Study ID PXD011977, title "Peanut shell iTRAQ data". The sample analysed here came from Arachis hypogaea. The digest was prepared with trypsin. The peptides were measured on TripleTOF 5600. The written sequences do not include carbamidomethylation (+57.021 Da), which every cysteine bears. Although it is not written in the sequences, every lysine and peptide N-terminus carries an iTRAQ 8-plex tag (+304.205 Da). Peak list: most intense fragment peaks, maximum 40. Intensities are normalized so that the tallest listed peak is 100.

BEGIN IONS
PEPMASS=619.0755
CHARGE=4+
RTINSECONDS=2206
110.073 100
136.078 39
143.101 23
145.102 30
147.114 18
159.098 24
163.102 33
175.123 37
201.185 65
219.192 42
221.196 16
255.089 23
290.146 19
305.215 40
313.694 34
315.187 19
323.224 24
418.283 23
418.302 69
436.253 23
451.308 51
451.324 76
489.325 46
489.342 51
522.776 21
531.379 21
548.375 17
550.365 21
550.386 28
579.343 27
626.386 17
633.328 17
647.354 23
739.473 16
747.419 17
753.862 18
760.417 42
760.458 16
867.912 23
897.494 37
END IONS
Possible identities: {"IAHLLDYNDRPDLTIEDR": "90%"}
Modified residues: only the fixed ones
Monoisotopic mass: 2472.2916 Da
Intensity explained: 31%
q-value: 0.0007
Precursor neutral mass: 2472.273 Da
Fragment assignments:
| m/z | ion |
|---|---|
| 110.073 | immonium H |
| 418.302 | b1 |
| 489.325 | b2 |
| 136.078 | immonium Y |
| 313.694 | b3++ |
| 867.912 | y14++ |
| 290.146 | y2 |
| 753.862 | y12++ |
| 626.386 | b3 |
| 633.328 | y5 |
| 739.473 | b4 |